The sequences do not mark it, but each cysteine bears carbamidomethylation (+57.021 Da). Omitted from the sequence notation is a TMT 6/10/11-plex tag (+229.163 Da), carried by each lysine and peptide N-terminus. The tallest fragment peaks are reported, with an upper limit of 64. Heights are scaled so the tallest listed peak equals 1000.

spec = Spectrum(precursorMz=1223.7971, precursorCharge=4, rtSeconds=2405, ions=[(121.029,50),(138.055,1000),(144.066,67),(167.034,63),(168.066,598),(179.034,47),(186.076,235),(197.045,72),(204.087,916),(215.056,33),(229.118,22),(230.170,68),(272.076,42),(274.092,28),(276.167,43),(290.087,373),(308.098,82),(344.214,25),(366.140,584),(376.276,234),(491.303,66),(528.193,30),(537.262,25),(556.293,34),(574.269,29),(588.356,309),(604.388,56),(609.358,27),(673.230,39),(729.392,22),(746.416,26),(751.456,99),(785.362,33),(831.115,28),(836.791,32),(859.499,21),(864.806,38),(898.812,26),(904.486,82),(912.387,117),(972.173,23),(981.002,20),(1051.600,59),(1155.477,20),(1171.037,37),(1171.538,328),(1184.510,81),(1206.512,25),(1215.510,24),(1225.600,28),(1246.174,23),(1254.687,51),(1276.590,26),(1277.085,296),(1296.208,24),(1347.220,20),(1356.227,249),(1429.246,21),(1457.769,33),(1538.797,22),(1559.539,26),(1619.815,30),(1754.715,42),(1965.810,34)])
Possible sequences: {"ELHHLQEQN[+2382.8202]VSNVFLDK picked at isotope +1": "probable, 90%"}
PTMs: an N-glycan of composition HexNAc4Hex5Fuc1NeuGc2 on N9; Chemical formula: C196[13C]8H326N34[15N]2O100; Calculated monoisotopic mass: 4890.1740 Da; Intensity explained: 71%; Source protein: Ceruloplasmin (Cp, Q61147); Residues: 749-765; Organism: Mus musculus; Neutral mass: 4891.159 Da (M+1 peak); Order not fixed by the main ion series: E1-H3, Q6-V10, S11-V13
Annotated peaks: 138.055 = ox HexNAc fragment; 144.066 = ox HexNAc fragment; 168.066 = ox HexNAc-2H2O; 186.076 = ox HexNAc-H2O; 204.087 = ox HexNAc; 229.118 = int. LD; 230.170 = whole tag; 290.087 = ox NeuGc-H2O; 308.098 = ox NeuGc; 366.140 = ox HexHexNAc; 376.276 = y1; 491.303 = y2; 528.193 = ox Hex2HexNAc; 604.388 = y3; 609.358 = b3; 729.392 = b10^2; 746.416 = b4; 751.456 = y4; 836.791 = Y0^3; 859.499 = b5; 904.486 = Y1^3; 972.173 = Y2^3; 1051.600 = y7; 1254.687 = Y0^2; 1356.227 = Y1^2; 1429.246 = Y1+Fuc^2; 1457.769 = b10; 1538.797 = Y3^2; 1619.815 = Y4^2

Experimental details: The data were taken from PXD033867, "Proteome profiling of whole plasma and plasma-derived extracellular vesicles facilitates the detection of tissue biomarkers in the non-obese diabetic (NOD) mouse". The specimen is from Mus musculus. Conditions of this sample: strain: NOD; fraction: HiRIEF fraction 02. The peptides result from digestion with trypsin. The peptide ions were fragmented by HCD; the mass spectrometer was Q Exactive HF.